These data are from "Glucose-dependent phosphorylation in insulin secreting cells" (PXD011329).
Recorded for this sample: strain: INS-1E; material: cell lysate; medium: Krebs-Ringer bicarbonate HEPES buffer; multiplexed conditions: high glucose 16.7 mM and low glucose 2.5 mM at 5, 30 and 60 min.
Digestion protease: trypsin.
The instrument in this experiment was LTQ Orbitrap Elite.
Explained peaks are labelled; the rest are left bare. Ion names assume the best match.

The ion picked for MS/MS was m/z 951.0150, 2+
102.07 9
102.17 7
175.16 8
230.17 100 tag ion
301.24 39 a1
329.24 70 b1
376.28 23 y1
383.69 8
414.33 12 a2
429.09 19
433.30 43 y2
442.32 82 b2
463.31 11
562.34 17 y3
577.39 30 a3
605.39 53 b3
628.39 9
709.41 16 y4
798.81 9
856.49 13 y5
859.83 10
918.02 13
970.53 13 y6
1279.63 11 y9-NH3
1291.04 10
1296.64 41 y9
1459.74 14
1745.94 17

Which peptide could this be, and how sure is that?
(+229.16)-VLYPNDNFFEGK(+229.16)
Estimated confidence: secure

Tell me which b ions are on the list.
b1, b2 and b3.

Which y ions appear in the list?
y1, y2, y3, y4, y5, y6 and y9.

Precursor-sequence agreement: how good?
m/z (calc) = 951.0141; error = +0.9 ppm.